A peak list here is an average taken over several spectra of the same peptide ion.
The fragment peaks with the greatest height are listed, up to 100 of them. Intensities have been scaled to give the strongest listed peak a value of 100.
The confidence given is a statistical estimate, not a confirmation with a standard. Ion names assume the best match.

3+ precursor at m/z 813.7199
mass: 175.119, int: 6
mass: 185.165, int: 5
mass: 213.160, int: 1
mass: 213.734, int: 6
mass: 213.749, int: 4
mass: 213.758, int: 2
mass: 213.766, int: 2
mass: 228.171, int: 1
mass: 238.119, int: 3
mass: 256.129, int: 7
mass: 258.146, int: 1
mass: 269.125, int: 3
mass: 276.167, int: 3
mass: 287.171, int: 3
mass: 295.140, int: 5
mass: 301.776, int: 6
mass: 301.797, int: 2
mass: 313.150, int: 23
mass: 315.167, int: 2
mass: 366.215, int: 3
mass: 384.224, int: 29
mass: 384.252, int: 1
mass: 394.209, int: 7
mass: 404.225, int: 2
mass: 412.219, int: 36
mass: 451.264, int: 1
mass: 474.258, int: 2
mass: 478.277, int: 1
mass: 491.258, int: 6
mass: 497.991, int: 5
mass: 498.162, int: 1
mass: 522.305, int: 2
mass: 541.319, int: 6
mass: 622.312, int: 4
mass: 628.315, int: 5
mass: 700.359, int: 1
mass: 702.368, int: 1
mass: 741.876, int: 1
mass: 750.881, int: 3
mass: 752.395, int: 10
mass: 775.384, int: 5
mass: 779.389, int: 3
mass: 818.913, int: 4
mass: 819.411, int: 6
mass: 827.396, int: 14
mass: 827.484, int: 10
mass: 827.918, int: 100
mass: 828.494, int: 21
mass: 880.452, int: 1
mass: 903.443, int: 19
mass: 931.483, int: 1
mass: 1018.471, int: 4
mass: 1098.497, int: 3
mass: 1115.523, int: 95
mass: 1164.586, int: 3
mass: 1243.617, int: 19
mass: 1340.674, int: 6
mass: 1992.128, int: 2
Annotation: {"175.119": "y1+", "276.167": "y2+", "404.225": "y3+", "491.258": "y4+", "628.315": "y5+", "775.384": "y6+", "903.443": "y7+", "1018.471": "y8+", "1115.523": "y9+", "1243.617": "y10+", "622.312": "y10++", "700.359": "y12++", "750.881": "y13++", "779.389": "y14++", "827.918": "y15++", "1098.497": "y9-NH3+", "741.876": "y13-H2O++", "818.913": "y15-H2O++", "819.411": "y15-NH3++", "228.171": "VK internal", "238.119": "PGT-H2O internal", "256.129": "PGT internal", "258.146": "TGV internal", "313.150": "PGTG internal", "315.167": "GTGV internal", "412.219": "PGTGV internal"}
Call: ST[Phospho]FQQLPGTGVKPDQFHSQTR 55%; alternatively S[Phospho]TFQQLPGTGVKPDQFHSQTR 40%
Too few site-determining ions to place the modification firmly.
Protein: 2-oxoglutarate dehydrogenase E1 component (sucA, P0AFG3)
Protein positions: 43-63

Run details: This sample is of Escherichia coli origin. The spectra were recorded with HCD fragmentation.